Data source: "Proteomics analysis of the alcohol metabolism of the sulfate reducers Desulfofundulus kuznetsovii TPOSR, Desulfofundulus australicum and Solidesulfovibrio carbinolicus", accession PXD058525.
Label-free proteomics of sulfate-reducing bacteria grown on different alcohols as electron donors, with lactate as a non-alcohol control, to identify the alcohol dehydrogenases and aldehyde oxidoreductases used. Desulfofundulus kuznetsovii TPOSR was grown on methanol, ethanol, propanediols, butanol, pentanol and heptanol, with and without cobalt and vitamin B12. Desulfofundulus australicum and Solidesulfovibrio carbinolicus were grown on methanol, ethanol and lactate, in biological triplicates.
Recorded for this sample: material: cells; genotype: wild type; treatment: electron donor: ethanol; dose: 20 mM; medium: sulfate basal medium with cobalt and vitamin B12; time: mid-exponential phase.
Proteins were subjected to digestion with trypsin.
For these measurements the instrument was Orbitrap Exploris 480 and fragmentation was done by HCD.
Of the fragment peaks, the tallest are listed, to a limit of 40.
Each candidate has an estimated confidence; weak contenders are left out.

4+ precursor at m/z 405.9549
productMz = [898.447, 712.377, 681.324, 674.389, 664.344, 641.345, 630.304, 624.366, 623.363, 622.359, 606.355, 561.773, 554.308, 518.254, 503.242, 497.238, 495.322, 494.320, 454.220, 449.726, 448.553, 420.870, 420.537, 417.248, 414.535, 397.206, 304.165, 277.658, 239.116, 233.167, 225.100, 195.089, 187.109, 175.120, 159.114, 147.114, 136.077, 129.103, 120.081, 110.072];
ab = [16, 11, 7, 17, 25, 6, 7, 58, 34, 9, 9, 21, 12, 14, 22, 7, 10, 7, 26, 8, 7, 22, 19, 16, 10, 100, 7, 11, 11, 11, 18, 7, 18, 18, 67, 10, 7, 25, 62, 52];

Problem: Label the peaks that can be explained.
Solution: {"175.120": "y1", "304.165": "y2", "417.248": "y3", "554.308": "y4", "277.658": "y4^2+", "641.345": "y5", "712.377": "y6", "898.447": "y8", "449.726": "y8^2+", "518.254": "y9^2+", "561.773": "y10^2+", "630.304": "y11^2+", "420.537": "y11^3+", "454.220": "y12^3+", "503.242": "y13^3+", "233.167": "a2", "195.089": "internal HG", "225.100": "internal HS", "239.116": "internal TH", "110.072": "imm H", "120.081": "imm F", "420.870": "y11^3+ isotope"}

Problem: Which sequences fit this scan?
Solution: {"IFTHSHGEASHIER": "99%"}

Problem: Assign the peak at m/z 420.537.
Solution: The peak at m/z 420.537 is assigned to y11^3+, which represents the last 11 residues (HSHGEASHIER), charge 3+.

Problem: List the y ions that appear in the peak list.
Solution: y1, y2, y3, y4, y5, y6, y8, y9, y10, y11, y12 and y13.

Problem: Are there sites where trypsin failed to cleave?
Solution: No missed sites.

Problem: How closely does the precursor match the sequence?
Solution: The calculated m/z is 405.9524, so the error is +6.2 ppm.